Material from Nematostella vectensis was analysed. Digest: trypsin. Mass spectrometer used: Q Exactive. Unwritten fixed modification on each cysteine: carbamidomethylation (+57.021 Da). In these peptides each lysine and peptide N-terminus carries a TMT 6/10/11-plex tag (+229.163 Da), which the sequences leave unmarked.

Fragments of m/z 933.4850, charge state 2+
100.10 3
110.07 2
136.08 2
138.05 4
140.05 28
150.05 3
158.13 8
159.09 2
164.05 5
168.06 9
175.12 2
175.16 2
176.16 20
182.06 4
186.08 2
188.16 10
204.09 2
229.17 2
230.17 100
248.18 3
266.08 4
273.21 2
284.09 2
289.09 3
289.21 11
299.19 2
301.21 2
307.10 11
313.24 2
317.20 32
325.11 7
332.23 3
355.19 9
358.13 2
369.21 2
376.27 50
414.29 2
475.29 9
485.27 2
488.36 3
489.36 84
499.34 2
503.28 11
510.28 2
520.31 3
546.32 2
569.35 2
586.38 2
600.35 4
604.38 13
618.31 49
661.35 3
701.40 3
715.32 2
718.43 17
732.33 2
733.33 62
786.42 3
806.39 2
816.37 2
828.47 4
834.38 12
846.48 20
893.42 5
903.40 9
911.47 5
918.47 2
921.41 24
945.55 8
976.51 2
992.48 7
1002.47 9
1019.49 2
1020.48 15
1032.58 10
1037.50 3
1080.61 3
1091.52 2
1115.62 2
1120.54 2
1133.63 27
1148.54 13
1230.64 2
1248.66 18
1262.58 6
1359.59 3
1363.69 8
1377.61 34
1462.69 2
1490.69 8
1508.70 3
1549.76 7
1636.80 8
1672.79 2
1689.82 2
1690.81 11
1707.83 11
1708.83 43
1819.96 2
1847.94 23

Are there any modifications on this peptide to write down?
The answer is no.

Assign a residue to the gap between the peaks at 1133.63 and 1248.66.
The step is 115.03; aspartate (D) has residue mass 115.03 and matches it.

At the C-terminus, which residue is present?
K, that is, lysine.

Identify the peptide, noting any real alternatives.
SWDDTSVQNDLK, 99%

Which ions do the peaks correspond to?
immonium W at 159.09 | cleaved tag at 230.17 | a1 at 289.21 | b1 at 317.20 | internal QND at 358.13 | y1 at 376.27 | a2 at 475.29 | b2-H2O at 485.27 | y2 at 489.36 | b2 at 503.28 | y3-H2O at 586.38 | y3 at 604.38 | b3 at 618.31 | y4-NH3 at 701.40 | b4-H2O at 715.32 | y4 at 718.43 | b4 at 733.33 | a5 at 806.39 | b5-H2O at 816.37 | y5-H2O at 828.47 | b5 at 834.38 | y5 at 846.48 | a6 at 893.42 | b6-H2O at 903.40 | b6 at 921.41 | y6 at 945.55 | a7 at 992.48 | b7-H2O at 1002.47 | b7 at 1020.48 | y7 at 1032.58 | y8-H2O at 1115.62 | a8 at 1120.54 | y8 at 1133.63 | b8 at 1148.54 | y9-H2O at 1230.64 | y9 at 1248.66 | b9 at 1262.58 | b10-H2O at 1359.59 | y10 at 1363.69 | b10 at 1377.61 | a11 at 1462.69 | b11 at 1490.69 | y11 at 1549.76

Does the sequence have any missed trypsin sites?
None.

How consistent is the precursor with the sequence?
The m/z calculates to 933.4859, so the error is -1.0 ppm.